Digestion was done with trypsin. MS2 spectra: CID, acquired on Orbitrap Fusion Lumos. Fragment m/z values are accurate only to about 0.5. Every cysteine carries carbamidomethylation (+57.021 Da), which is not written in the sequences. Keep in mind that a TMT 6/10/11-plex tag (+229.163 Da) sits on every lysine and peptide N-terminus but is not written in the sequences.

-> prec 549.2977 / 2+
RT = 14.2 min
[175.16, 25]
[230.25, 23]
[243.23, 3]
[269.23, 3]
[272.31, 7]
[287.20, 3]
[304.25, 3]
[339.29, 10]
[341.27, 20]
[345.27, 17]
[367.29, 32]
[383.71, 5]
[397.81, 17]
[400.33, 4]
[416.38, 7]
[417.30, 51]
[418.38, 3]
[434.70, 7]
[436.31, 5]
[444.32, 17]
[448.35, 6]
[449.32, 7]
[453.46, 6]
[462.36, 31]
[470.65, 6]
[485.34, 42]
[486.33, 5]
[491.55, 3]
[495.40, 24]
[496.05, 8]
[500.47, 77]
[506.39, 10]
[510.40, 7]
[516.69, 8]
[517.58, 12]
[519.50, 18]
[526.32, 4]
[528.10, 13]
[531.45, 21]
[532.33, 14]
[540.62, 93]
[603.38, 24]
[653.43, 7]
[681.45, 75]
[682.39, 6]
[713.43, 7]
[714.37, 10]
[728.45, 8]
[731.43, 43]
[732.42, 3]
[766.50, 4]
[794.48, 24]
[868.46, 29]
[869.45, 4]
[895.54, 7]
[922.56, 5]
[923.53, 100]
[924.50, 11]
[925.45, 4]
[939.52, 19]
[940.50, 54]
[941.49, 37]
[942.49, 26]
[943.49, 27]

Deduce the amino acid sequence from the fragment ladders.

Converting the precursor at m/z 549.2977 (2+) to neutral mass gives 1096.581 Da.

Beginning at water plus a proton (19.018), read the y ions from the C-terminus:
y1 175.16: +156.14 = R
y2 304.25: +129.09 = E
y3 417.30: +113.05 = L/I
y(n) 603.38: +186.08 = a gap that could be W, or A + D, or E + G, or S + V
y(n) 731.43: +128.05 = Q
How far from the last y ion to MH+? 366.16 = H with the terminal +229.16

b series from the N-terminal end, starting value H+ (1.007):
b1 367.29: +366.28 = H with the terminal +229.16
b2 495.40: +128.11 = Q
b(n) 681.45: +186.05 = a gap that could be W, or A + D, or E + G, or S + V
b(n) 794.48: +113.03 = L/I
b(n) 923.53: +129.05 = E
Subtracting water and the last b ion from MH+: 156.05 = R

Together the steps give HQ[186.05 Da]LER, with each open stretch written as its mass. L is written for L/I.

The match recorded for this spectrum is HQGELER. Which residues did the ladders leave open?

186.05 = GE (calculated 186.064)
The whole peptide comes to 1096.583 Da, against 1096.581 measured.

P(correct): 90%
Fragment assignments:
175.16	y1
304.25	y2
417.30	y3
603.38	y5
731.43	y6
367.29	b1
495.40	b2
681.45	b4
341.27	b4^2
794.48	b5
397.81	b5^2
923.53	b6
462.36	b6^2
287.20	y2-NH3
400.33	y3-NH3
713.43	y6-H2O
714.37	y6-NH3
339.29	a1
653.43	a4
766.50	a5
895.54	a6
540.62	precursor-H2O^2
418.38	y3 iso1
682.39	b4 iso1
732.42	y6 iso1
924.50	b6 iso1